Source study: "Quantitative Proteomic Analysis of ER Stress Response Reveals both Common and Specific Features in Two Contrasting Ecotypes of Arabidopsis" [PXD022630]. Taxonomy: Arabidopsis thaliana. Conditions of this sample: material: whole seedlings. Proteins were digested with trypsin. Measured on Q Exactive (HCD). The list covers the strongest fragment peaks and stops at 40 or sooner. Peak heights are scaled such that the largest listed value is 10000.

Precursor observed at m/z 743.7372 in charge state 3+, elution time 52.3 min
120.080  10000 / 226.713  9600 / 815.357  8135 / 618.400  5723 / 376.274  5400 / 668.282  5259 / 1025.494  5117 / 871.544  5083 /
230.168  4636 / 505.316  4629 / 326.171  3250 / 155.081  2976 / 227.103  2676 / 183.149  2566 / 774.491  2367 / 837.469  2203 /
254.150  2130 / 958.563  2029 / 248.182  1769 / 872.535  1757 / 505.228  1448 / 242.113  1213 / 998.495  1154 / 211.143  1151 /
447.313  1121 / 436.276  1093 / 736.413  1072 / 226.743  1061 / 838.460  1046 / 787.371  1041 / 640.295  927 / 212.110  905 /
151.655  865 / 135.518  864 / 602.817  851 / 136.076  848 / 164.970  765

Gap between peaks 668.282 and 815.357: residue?
Gap 147.075: phenylalanine (F), residue mass 147.068.

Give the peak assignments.
376.274 → y1
505.316 → y2
618.400 → y3
774.491 → y5
871.544 → y6
436.276 → y6++
958.563 → y7
505.228 → b2
668.282 → b3
815.357 → b4
1025.494 → b6
640.295 → a3
787.371 → a4
155.081 → int. PG
183.149 → int. PL-CO
211.143 → int. PL
242.113 → int. SPG
254.150 → int. PGV
120.080 → imm(F)
136.076 → imm(Y)
230.168 → cleaved tag
872.535 → y6 iso1

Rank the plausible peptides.
(+229.16)-N(+0.98)C(+57.02)YFPLFVSPGVLEK(+229.16), probability 99%